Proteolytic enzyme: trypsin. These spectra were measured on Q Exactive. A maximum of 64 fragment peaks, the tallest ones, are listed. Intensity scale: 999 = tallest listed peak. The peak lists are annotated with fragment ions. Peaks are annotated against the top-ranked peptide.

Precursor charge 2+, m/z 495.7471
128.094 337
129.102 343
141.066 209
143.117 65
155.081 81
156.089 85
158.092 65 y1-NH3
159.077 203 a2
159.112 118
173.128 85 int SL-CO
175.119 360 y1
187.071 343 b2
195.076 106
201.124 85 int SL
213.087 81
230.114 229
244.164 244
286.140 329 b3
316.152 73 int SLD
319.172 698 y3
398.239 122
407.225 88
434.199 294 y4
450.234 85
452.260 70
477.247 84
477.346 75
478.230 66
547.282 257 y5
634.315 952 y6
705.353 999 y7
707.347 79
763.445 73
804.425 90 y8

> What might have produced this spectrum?
ADVASLDSGR
Confidence: almost certain, 99%
Close rivals: n/a

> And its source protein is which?
Probable alpha/beta-glucosidase agdC (agdC, Q4WRH9, Aspergillus fumigatus), residues 852 to 861.

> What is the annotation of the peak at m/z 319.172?
The peak at m/z 319.172 is the ion y3, which here means the last 3 residues (SGR), charge 1+.